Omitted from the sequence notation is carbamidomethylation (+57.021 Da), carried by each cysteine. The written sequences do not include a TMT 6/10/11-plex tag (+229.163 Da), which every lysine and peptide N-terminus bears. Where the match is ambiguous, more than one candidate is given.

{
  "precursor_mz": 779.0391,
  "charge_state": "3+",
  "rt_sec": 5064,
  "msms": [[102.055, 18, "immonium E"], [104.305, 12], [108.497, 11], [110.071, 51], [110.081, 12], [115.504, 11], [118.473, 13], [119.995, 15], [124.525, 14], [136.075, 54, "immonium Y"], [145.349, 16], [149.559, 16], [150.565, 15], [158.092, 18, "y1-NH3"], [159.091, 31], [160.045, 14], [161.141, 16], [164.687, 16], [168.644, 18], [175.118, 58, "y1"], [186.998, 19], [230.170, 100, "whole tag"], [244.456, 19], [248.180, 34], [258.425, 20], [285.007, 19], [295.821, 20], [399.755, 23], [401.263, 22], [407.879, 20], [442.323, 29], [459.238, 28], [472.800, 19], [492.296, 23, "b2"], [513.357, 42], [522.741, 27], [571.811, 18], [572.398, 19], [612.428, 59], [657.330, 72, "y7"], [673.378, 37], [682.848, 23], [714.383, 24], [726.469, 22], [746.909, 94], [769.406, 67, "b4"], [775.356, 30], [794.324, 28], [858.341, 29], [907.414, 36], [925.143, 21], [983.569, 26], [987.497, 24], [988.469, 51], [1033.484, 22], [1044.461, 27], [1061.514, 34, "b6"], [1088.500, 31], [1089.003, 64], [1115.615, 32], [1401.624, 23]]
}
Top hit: YVYNYEAESSSGVPGAADAR, probability 90%
PTMs: only the fixed ones
Monoisotopic mass: 2334.0967 Da
Precursor error: -0.5 ppm
Backbone bonds with an ion: 5 of 19
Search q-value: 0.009
Taxon: Felis catus
Stretches of unproven order: Y1-V2, Y3-N4, Y5-E6, A7-V13, P14-A19

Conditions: Organism(s): Felis catus. Tissue bead-beaten in RIPA, spiked with beta-lactoglobulin, reduced, alkylated, acetone precipitated, trypsin/Lys-C digested, TMT 6-plex labelled, pooled, RP and SCX cleaned; nanoLC-MS/MS on Orbitrap Fusion Lumos, three injections per TMT set. Conditions of this sample: material: kidney cortex. Protein cleavage by trypsin. Measurements were performed with Orbitrap Fusion Lumos as the instrument.